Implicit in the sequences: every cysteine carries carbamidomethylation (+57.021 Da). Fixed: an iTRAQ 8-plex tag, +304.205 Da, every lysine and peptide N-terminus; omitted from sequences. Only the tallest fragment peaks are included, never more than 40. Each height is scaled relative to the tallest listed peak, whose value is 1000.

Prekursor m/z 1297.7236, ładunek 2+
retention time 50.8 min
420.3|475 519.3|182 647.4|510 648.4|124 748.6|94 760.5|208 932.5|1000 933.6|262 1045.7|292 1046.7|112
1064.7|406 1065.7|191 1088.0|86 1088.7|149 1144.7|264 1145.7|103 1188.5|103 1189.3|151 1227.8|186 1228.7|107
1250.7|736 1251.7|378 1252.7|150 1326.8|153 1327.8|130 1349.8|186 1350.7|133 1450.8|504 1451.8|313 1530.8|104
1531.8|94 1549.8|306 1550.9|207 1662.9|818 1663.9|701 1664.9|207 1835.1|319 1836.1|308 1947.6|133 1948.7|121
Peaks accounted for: 748.6 y4 | 1064.7 y6 | 1250.7 y8 | 1349.8 y9 | 1450.8 y10 | 1549.8 y11 | 1662.9 y12 | 1835.1 y14 | 1088.0 y17++ | 420.3 b1 | 519.3 b2 | 647.4 b3 | 760.5 b4 | 932.5 b6 | 1045.7 b7 | 1144.7 b8 | 1530.8 b12 | 1227.8 b9-H2O | 1326.8 b10-H2O | 648.4 b3 isotope | 933.6 b6 isotope | 1065.7 y6 isotope | 1145.7 b8 isotope | 1251.7 y8 isotope | 1350.7 y9 isotope | 1451.8 y10 isotope | 1531.8 b12 isotope | 1550.9 y11 isotope | 1663.9 y12 isotope | 1836.1 y14 isotope
Top candidate: DVQIGDIVTVGECRPLSK
Chance of being right: 99%
Mods: only the fixed ones
Chemical formula: C98[13C]14H192N30[15N]2O35S
Calculated mass: 2593.4359 Da
Share of listed intensity explained: 88%
Bonds covered: 11 of 17
Neutral mass: 2593.433 Da
Residues whose order the peaks leave open: G5-D6, G11-E12, C13-R14, P15-K18

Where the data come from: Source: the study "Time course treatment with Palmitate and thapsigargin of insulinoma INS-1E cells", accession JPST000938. Taxon: Rattus rattus. Recorded for this sample: material: INS-1E insulinoma cells; strain: INS-1E. Proteins were subjected to digestion with trypsin. Mass spectrometer LTQ Orbitrap Velos, fragmentation CID. Expect fragment mass errors of up to 0.5 m/z.